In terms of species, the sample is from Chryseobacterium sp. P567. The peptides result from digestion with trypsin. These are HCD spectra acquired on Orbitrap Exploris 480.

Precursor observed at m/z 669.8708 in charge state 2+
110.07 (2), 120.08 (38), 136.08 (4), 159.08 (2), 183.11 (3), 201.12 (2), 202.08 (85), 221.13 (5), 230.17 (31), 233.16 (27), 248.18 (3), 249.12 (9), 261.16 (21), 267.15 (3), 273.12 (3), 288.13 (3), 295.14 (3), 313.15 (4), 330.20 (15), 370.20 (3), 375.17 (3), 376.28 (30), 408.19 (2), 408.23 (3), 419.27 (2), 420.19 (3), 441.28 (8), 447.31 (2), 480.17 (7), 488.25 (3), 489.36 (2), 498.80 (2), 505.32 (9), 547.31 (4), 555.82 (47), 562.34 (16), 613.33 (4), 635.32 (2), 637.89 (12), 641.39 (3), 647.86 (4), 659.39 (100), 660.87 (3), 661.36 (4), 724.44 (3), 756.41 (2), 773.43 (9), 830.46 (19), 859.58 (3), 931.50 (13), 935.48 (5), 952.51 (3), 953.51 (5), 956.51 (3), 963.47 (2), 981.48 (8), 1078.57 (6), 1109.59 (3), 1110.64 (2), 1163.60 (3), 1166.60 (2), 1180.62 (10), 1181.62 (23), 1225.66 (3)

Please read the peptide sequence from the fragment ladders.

The precursor at m/z 669.8708 with charge 2+ has a neutral mass of 1337.727 Da.

y ladder, starting at 19.018 for water plus a proton, read from the C-terminus:
y1 376.28: +357.26 = K(+229.16)
y2 505.32: +129.04 = E
y3 562.34: +57.02 = G
y4 659.39: +97.05 = P
y5 773.43: +114.04 = N
y6 830.46: +57.03 = G
y7 931.50: +101.04 = T
y8 1078.57: +147.07 = F
Whole peptide (MH+) minus the last y ion: 260.16 = perhaps F + L/I (order unknown)

Starting from a proton (1.007), the b series reads from the N-terminus:
b2 261.16: +260.15 = perhaps F + L/I (order unknown)
b3 408.23: +147.07 = F

That gives [260.15 Da]FTGNPGEK[+229.1629]; these steps do not settle the rest.

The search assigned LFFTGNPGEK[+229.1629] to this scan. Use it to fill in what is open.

- LF: calculated 260.152, observed 260.15
The peptide's calculated mass is 1337.718 Da.

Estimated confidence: 0.90
Matched peaks: 376.28 y(1), 505.32 y(2), 562.34 y(3), 659.39 y(4), 773.43 y(5), 830.46 y(6), 931.50 y(7), 1078.57 y(8), 261.16 b(2), 408.23 b(3), 641.39 y(4)-H2O, 756.41 y(5)-NH3, 233.16 a(2), 159.08 internal-TG, 221.13 internal-FT-CO, 249.12 internal-FT, 267.15 internal-FF-CO, 273.12 internal-TGN, 295.14 internal-FF, 420.19 internal-FTGN, 120.08 Imm-F, 230.17 cleaved tag